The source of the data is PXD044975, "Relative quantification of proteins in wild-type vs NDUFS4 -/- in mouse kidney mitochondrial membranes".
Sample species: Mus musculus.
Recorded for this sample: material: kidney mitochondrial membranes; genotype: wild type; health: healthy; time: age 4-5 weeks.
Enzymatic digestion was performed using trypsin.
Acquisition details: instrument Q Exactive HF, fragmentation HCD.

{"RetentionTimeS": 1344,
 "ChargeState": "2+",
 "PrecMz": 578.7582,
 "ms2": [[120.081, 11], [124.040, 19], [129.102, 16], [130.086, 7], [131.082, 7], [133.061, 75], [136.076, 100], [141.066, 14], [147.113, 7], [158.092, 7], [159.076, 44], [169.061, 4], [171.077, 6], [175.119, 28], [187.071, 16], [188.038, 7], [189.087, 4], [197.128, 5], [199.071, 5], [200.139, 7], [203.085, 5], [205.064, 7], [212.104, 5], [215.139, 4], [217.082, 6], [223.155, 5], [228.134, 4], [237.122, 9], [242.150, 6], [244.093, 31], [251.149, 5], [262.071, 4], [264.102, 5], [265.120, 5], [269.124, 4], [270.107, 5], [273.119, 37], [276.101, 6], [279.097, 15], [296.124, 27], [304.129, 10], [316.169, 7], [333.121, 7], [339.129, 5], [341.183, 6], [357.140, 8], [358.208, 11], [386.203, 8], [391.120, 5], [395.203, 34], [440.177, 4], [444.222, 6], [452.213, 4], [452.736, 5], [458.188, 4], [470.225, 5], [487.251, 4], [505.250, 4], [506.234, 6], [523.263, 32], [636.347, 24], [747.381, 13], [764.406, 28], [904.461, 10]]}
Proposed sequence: TGNITSEGTYN
Estimated probability: 99%
Mass error: -2.2 ppm; Bonds covered: 6 of 10; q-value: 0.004; From protein: Peroxisomal acyl-coenzyme A oxidase 3 (Acox3, Q9EPL9); Neutral mass: 1155.502 Da; Specificity: one end was not made by the enzyme; Stretches of unproven order: T1-G2, S6-T9
Fragment ions: 136.076 Imm-Y; 133.061 y(1)+; 159.076 b(2)+; 273.119 b(3)+; 296.124 y(2)+; 187.071 int(EG); 279.097 y(2)-NH3+; 141.066 b(2)-H2O+; 358.208 a(4)+; 237.122 int(TY-CO); 386.203 b(4)+; 200.139 int(NI-CO); 131.082 a(2)+; 217.082 int(SE); 171.077 int(TS-H2O); 265.120 int(TY); 199.071 int(SE-H2O); 197.128 int(IT-H2O); 470.225 b(5)-NH3+; 487.251 b(5)+; 215.139 int(IT); 169.061 int(EG-H2O); 228.134 int(NI); 189.087 int(TS)